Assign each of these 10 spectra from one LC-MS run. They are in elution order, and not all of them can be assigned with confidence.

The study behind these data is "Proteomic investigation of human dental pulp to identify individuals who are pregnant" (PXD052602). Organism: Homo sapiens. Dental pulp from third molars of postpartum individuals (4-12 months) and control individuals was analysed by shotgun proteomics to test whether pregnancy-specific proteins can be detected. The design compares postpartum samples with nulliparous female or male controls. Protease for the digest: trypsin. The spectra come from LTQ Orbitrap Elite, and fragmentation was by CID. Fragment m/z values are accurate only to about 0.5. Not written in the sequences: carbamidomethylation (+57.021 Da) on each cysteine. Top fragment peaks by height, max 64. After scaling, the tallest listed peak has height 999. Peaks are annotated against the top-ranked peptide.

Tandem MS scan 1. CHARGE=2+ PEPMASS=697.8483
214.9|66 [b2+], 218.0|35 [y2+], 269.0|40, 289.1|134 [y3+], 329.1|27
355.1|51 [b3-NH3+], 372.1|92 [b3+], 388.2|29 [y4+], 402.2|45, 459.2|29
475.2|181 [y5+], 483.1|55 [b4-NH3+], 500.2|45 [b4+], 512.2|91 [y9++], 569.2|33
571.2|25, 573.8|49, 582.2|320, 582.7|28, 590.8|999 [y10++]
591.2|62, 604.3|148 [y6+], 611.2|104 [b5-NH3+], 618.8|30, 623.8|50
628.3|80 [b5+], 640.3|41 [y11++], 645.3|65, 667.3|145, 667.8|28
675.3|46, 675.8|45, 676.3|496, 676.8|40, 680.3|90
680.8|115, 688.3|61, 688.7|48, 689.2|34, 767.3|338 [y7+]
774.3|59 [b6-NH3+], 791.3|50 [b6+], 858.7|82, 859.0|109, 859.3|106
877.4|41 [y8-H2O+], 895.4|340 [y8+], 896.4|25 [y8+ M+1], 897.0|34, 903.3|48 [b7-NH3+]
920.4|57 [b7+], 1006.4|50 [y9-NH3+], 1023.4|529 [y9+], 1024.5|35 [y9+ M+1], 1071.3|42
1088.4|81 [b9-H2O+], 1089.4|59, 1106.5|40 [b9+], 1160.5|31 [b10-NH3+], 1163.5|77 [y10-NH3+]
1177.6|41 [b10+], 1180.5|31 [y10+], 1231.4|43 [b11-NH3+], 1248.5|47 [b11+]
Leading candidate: DVR[Deamidated]QQYESVAAK (confidence 90%)
Formula: C59H95N17O22
Intensity explained: 63%
Bond coverage: 11 of 11
Residues whose order the peaks leave open: none

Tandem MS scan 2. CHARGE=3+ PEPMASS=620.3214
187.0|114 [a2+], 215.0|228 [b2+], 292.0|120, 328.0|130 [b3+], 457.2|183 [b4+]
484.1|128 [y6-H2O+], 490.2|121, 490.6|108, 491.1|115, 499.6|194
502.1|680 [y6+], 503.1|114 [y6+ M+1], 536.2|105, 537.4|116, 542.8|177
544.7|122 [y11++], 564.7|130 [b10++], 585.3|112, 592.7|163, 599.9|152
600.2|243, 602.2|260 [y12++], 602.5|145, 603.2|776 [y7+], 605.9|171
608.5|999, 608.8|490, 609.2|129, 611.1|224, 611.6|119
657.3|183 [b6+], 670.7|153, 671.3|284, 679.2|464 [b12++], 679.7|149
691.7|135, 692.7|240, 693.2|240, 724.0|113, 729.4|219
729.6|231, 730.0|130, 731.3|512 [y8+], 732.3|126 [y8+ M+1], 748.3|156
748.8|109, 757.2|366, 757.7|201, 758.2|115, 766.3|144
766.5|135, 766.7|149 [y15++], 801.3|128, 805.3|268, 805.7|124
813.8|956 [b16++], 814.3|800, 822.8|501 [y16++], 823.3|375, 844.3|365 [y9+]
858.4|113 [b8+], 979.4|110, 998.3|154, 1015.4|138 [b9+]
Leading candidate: TLLEAENSR[Deamidated]LQTPGGGSK (confidence 80%); or TLLEAEN[Deamidated]SRLQTPGGGSK (confidence 5%)

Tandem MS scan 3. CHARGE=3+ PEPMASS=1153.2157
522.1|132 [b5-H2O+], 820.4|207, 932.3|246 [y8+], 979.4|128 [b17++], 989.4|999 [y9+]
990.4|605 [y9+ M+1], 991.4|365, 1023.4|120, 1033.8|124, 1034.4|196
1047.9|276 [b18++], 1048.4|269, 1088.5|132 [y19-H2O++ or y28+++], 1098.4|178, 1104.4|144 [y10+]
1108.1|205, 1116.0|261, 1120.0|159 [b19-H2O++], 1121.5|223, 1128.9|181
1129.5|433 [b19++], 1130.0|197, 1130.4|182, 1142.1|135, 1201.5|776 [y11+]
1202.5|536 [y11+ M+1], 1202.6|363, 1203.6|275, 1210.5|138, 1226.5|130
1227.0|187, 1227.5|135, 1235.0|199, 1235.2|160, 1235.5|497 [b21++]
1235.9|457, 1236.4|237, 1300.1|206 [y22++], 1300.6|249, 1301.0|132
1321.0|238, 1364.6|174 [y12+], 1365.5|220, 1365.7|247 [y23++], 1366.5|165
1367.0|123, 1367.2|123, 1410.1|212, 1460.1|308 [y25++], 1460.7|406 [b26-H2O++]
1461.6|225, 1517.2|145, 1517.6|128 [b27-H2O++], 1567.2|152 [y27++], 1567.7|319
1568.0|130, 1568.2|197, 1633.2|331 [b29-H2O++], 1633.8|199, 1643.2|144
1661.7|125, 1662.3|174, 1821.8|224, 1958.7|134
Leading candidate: HGMTLTSMYQNSNIQIHHYPN[Deamidated]GIVTVNCAR (confidence 50%)

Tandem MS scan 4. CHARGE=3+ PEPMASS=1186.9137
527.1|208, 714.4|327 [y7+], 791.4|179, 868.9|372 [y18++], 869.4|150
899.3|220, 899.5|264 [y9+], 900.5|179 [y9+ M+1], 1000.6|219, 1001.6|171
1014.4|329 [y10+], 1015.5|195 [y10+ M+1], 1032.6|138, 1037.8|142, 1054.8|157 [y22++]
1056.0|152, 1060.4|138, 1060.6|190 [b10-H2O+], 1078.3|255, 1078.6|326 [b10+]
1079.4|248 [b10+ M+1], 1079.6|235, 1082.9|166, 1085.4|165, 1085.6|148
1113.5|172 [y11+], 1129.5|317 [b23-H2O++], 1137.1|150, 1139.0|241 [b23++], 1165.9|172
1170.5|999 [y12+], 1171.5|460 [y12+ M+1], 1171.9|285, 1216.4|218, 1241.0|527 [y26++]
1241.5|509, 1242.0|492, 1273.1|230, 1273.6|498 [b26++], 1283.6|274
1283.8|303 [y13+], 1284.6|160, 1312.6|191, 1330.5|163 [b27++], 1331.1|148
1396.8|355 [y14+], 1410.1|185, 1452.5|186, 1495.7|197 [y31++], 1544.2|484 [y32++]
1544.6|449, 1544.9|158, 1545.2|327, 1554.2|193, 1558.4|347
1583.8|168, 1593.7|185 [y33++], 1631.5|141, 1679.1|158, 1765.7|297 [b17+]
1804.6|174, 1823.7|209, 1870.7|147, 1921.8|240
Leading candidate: EDKVPGPLEIPSGMEDAGPGADIIGVN[Deamidated]GQGPNLEGK (confidence 85%)
Formula: C152H244N40O56S
Intensity explained: 48%
Bond coverage: 14 of 35
Residues whose order the peaks leave open: E1-K3, G6-I10, P11-M14, E15-A17, P19-D22, G28-Q29, G30-K36

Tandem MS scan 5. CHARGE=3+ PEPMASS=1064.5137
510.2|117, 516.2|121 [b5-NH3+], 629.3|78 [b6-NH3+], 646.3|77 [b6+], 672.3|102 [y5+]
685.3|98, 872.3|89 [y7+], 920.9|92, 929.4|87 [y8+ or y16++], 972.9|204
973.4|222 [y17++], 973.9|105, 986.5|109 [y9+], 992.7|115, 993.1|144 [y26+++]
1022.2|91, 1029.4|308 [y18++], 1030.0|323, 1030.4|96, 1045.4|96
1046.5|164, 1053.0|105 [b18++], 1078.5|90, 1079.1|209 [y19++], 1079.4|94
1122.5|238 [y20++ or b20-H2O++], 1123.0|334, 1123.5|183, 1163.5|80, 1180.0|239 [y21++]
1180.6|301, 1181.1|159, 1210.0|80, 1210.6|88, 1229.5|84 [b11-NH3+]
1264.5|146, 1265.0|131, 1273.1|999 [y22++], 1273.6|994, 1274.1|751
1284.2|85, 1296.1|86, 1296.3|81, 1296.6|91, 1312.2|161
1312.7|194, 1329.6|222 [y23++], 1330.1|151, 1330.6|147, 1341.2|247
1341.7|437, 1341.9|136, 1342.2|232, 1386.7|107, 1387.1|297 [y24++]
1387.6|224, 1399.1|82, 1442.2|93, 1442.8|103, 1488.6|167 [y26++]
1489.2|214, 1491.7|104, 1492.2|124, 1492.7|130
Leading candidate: LTGFNIWDSVLSNEEIRETGGAESCHIR at M+1 (confidence 98%)
Formula: C136H212N40O47S
Intensity explained: 32%
Bond coverage: 12 of 27
Residues whose order the peaks leave open: L1-T2, G3-F4, D8-S9, S12-E18, A22-E23, S24-R28

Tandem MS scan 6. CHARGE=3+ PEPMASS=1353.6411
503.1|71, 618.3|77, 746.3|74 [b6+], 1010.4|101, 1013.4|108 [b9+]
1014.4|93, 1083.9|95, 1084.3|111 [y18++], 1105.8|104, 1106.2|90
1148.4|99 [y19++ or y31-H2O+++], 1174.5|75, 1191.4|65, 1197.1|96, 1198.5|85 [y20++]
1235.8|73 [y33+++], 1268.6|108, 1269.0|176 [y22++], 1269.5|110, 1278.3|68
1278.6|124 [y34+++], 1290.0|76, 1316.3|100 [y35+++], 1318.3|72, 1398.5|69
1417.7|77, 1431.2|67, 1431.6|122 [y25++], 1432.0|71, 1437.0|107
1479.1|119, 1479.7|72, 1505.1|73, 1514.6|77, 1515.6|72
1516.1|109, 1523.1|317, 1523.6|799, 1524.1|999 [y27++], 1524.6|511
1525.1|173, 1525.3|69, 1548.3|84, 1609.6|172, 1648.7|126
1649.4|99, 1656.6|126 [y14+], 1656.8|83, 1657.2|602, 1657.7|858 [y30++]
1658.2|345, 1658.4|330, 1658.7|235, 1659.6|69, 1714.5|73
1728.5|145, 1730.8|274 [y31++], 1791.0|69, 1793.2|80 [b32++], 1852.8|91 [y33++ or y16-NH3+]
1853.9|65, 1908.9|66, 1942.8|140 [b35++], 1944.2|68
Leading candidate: LLQDEFPGIPSPLDAAVECHRGECQ[Deamidated]AEGVLFFQGDR (confidence 40%); or LLQDEFPGIPSPLDAAVECHRGECQAEGVLFFQ[Deamidated]GDR (confidence 35%)

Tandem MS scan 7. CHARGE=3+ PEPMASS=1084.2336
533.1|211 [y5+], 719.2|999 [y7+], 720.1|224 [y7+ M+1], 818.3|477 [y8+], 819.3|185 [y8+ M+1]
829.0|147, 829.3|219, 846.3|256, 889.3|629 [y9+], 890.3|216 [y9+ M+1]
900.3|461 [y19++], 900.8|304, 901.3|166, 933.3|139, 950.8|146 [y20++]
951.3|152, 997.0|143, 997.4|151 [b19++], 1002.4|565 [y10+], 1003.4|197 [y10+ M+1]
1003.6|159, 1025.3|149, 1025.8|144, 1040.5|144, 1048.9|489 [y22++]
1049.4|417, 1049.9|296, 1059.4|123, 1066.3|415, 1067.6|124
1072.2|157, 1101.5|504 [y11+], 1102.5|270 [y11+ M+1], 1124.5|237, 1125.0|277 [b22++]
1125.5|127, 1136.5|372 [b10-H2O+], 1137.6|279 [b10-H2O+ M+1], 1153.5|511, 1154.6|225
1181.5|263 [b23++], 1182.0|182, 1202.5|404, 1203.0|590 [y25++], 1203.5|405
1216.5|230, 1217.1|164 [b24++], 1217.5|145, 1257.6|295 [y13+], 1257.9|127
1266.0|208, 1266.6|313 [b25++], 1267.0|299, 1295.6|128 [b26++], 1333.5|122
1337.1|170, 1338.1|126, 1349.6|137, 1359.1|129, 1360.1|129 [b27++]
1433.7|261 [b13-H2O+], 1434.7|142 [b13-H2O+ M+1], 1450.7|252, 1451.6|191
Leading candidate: QGLYDR[Deamidated]LPPLPVTPGMEGAGVVIAVGEGVSDR (confidence 35%)

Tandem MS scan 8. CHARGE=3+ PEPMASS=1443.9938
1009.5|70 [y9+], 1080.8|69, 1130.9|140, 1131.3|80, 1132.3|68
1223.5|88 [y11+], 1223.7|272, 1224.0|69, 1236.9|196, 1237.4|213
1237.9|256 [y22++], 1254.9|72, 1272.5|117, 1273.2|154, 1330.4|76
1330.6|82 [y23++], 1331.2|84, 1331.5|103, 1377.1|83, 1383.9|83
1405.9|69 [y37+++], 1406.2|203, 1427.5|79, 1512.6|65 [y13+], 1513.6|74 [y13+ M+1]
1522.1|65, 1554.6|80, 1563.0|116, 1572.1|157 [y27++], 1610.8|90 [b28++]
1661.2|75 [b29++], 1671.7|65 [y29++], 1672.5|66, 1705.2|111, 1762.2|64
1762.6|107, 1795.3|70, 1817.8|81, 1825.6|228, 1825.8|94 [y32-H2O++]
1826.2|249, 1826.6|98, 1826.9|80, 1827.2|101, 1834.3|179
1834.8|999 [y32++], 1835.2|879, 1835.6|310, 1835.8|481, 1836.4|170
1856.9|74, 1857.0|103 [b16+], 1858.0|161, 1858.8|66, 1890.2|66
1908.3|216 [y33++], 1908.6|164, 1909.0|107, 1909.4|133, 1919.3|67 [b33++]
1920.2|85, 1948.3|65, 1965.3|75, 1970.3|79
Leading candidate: DTANLFPQTSLTLHMWPDTEGTFN[Deamidated]VECLTTDHYTGGMK (confidence 70%); or DTANLFPQTSLTLHMWPDTEGTFNVECLTTDHYTGGMK at M+1 (confidence 5%)

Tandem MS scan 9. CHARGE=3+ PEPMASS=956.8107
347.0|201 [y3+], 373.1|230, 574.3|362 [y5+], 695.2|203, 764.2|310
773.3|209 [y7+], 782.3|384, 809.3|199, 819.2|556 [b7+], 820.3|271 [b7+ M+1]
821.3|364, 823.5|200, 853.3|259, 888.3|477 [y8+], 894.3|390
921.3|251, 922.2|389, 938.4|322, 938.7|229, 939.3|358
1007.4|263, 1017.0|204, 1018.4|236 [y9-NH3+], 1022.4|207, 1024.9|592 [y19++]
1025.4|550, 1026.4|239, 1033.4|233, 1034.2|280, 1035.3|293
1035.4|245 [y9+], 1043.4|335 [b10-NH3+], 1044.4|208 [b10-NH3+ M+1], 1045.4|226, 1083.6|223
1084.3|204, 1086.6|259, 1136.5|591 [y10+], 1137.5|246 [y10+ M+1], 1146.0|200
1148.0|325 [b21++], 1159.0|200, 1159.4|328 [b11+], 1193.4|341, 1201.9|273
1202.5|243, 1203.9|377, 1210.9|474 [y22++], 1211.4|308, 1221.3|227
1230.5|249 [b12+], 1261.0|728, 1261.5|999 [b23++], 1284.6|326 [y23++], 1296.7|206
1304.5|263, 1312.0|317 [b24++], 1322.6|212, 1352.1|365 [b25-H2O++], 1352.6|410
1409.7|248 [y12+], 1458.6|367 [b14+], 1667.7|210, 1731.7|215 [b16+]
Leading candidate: EAVFPFQPGSVAEVCITFDQANLTVK at M+1 (confidence 75%); or EAVFPFQ[Deamidated]PGSVAEVCITFDQANLTVK (confidence 10%)

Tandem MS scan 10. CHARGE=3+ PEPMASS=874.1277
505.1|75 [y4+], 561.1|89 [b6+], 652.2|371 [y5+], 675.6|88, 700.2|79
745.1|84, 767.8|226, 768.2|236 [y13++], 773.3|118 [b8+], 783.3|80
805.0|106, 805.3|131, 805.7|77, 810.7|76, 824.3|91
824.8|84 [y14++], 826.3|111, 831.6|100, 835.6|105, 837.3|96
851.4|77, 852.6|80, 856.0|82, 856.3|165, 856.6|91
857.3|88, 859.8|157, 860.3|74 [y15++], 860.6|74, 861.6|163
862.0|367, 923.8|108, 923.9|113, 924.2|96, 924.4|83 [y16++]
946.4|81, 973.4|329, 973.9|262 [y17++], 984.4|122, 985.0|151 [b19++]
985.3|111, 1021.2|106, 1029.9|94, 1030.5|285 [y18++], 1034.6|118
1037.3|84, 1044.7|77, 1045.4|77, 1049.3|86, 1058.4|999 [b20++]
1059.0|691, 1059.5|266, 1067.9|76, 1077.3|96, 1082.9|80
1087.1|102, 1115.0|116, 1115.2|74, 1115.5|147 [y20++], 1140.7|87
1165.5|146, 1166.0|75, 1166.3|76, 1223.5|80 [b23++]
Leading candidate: STTTIGLVQALGAHLYQN[Deamidated]VFACVR (confidence 30%); or STTTIGLVQ[Deamidated]ALGAHLYQNVFACVR (confidence 30%); or STTTIGLVQALGAHLYQ[Deamidated]NVFACVR (confidence 20%); or STTTIGLVQALGAHLYQNVFACVR at M+1 (confidence 15%)